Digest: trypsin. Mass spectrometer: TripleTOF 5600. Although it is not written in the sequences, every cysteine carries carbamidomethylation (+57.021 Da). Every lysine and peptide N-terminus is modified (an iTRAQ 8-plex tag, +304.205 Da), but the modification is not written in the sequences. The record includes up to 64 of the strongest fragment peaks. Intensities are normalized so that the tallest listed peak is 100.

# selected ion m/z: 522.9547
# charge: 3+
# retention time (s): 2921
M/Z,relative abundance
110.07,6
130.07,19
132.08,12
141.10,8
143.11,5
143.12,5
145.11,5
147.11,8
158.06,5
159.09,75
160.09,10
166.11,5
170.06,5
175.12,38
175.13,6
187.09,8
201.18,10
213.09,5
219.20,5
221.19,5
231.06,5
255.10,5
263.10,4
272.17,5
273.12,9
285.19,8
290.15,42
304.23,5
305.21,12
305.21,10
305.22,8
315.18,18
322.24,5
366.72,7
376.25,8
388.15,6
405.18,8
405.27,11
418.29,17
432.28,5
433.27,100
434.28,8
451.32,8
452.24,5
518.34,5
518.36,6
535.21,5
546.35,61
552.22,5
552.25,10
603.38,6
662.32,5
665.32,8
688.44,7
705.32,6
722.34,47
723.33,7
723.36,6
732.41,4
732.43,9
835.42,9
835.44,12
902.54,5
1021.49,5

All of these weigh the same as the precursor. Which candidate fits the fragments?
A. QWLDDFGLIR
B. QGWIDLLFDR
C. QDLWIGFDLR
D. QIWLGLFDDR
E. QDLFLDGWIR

D, which is QIWLGLFDDR. The number of matched b and y ions is 4 for A, 3 for B, 2 for C, 10 for D and 2 for E.

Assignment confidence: 99%
Assigned peaks:
175.12,y1+
290.15,y2+
405.18,y3+
552.25,y4+
665.32,y5+
722.34,y6+
433.27,b1+
546.35,b2+
732.43,b3+
902.54,b5+
273.12,y2-NH3+
388.15,y3-NH3+
535.21,y4-NH3+
705.32,y6-NH3+
518.36,a2+
231.06,DD internal
263.10,FD internal
159.09,imm. W
305.21,whole tag